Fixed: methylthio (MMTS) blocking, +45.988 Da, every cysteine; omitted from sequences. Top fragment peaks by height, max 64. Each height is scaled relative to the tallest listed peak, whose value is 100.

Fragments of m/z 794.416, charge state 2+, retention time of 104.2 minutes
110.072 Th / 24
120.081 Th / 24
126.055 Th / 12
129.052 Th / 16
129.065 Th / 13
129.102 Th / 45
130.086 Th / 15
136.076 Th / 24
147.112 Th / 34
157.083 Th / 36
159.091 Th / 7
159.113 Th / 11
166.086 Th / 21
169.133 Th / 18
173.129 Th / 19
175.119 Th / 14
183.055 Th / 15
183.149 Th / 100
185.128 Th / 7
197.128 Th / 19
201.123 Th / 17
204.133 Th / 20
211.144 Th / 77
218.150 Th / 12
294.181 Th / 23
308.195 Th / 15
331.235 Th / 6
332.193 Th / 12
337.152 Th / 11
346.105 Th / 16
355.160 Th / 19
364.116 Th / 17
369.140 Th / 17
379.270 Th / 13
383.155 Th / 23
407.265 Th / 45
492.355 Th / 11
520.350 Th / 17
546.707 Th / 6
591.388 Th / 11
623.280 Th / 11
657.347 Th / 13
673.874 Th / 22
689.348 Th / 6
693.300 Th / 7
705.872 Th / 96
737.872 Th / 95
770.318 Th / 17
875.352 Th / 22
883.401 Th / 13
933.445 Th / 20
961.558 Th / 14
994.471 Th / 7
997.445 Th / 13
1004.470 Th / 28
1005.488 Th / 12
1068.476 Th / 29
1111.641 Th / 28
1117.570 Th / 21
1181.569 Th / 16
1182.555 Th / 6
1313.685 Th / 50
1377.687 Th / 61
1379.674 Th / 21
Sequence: LPPVLANLM[Oxidation]GSM[Oxidation]GAGK
Estimated confidence: near certain
PTMs: oxidation on M9 and oxidation on M12
Chemical formula: C68H118N18O21S2
Share of listed intensity explained: 64%
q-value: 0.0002
From protein: Serine/threonine-protein phosphatase 1 regulatory subunit 10 (PPP1R10, Q96QC0)
Location: 554-569
Neutral mass: 1586.817 Da
Residues whose order the peaks leave open: G10-M12, G13-A14
Ions assigned: [(129.065, "GA internal"), (129.102, "y1-H2O"), (130.086, "y1-NH3"), (147.112, "y1"), (169.133, "PV-CO internal"), (183.149, "a2"), (185.128, "LA internal"), (197.128, "PV internal"), (204.133, "y2"), (211.144, "b2"), (294.181, "PPV internal"), (308.195, "b3"), (332.193, "y4"), (379.270, "a4"), (407.265, "b4"), (492.355, "a5"), (520.350, "b5"), (591.388, "b6"), (623.280, "y7"), (657.347, "y14-CH4SO++"), (689.348, "y14++"), (705.872, "y15-CH4SO++"), (737.872, "y15++"), (770.318, "y8"), (883.401, "y9"), (933.445, "y10-CH4SO"), (997.445, "y10"), (1068.476, "y11"), (1117.570, "y12-CH4SO"), (1181.569, "y12"), (1313.685, "y14-CH4SO"), (1377.687, "y14")]

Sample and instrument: Source species: Homo sapiens. The sample: strain: HEK293T; material: cells (anti-FLAG immunoprecipitate); time: 48 h after transfection. Peptides were generated by digestion with trypsin. Fragment spectra were generated by HCD and measured on Q Exactive.